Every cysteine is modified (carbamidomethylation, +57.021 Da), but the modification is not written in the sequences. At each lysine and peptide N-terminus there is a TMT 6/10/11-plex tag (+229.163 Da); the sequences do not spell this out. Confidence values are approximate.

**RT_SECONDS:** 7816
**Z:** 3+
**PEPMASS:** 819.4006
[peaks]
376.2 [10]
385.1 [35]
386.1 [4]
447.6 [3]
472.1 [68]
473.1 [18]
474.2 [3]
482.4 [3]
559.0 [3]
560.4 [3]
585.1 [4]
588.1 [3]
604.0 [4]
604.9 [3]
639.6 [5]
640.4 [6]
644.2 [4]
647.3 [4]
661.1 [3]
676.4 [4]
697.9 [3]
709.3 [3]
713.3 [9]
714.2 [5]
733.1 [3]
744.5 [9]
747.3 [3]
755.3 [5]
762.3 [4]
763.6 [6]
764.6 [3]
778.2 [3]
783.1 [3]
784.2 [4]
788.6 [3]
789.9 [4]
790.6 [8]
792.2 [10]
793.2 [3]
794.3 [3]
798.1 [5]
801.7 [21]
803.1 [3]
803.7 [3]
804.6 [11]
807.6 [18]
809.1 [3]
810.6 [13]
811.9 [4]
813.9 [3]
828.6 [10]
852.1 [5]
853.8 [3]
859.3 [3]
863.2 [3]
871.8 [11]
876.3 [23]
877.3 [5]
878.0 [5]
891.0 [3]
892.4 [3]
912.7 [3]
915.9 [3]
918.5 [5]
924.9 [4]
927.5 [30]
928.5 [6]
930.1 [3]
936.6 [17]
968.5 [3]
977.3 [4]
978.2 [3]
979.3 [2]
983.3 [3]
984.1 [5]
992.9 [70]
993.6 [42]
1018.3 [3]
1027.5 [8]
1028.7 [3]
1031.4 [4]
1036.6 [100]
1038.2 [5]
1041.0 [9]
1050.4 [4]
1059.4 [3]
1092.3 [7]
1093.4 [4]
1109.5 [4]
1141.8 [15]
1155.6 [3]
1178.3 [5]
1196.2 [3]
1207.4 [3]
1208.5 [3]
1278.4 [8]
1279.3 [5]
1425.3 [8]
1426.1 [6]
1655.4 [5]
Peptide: STEESLSEDAFTESELSPIR
Posterior probability: 99%
Mods: only the fixed ones
Chemical formula: C101[13C]4H167N24[15N]O42
Matched intensity: 54%
Cleavages seen: 13 of 19
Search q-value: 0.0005
Protein: Oxidation resistance protein 1 (Oxr1, Q4KMM3)
Protein's organism: Mus musculus
Neutral mass: 2455.180 Da
Stretches of unproven order: S1-E4, S5-L6, T12-E13, P18-I19
Annotated peaks: 385.1 y3, 472.1 y4, 585.1 y5, 1031.4 y9, 747.3 y13^2, 891.0 y16^2, 876.3 b6, 1092.3 b8, 1207.4 b9, 1278.4 b10, 713.3 b11^2, 828.6 b13^2, 871.8 b14^2, 936.6 b15^2, 992.9 b16^2, 1036.6 b17^2, 1141.8 b19^2, 927.5 b15-H2O^2, 1027.5 b17-H2O^2, 386.1 y3 13C, 473.1 y4 13C, 877.3 b6 13C, 1093.4 b8 13C, 1279.3 b10 13C

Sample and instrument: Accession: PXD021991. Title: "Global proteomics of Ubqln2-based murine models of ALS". Species in the dataset: Homo sapiens and Mus musculus. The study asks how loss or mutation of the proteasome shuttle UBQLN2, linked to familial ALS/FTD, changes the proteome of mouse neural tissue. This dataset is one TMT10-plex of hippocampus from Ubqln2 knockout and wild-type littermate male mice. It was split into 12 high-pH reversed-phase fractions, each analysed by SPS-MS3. Recorded for this sample: material: hippocampus; tmt channels: Ubqln2 knockout and wild type littermates mixed; method: TMT10-plex SPS-MS3, Orbitrap Fusion; fraction: 4. The proteins underwent trypsin digestion. The peptide ions were fragmented by CID. Fragment tolerance: 0.5 m/z.